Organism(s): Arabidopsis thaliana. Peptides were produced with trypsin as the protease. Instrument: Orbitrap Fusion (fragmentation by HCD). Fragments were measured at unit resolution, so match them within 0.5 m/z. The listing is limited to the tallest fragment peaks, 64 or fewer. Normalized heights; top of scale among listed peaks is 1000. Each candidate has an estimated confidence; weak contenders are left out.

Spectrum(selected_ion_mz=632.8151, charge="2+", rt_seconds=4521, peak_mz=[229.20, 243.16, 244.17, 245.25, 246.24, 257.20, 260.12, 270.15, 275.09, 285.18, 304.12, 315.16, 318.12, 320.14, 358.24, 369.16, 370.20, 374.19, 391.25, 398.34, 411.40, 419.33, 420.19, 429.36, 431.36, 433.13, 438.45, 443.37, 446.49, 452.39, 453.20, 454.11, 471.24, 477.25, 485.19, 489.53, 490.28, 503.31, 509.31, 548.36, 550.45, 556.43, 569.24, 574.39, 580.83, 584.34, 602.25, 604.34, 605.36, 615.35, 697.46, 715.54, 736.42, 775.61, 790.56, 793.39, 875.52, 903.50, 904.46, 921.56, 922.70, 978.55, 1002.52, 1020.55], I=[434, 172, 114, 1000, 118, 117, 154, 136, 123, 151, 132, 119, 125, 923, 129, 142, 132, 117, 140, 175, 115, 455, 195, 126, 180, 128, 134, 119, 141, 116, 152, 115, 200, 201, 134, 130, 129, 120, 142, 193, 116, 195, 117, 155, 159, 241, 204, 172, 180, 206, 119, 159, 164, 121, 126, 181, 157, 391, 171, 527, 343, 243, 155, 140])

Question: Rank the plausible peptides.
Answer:
  DGFVMGEGAGVLL, probability 99%

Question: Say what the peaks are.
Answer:
245.25 y2+ +LL
715.54 y8+
320.14 b3+ +DGF
419.33 b4+ +V
550.45 b5+ +M
736.42 b7+ +GE
793.39 b8+ +G
921.56 b10+ +AG
1020.55 b11+ +V
697.46 y8-H2O+
903.50 b10-H2O+
1002.52 b11-H2O+
391.25 a4+
904.46 b10-H2O+ isotope
922.70 b10+ isotope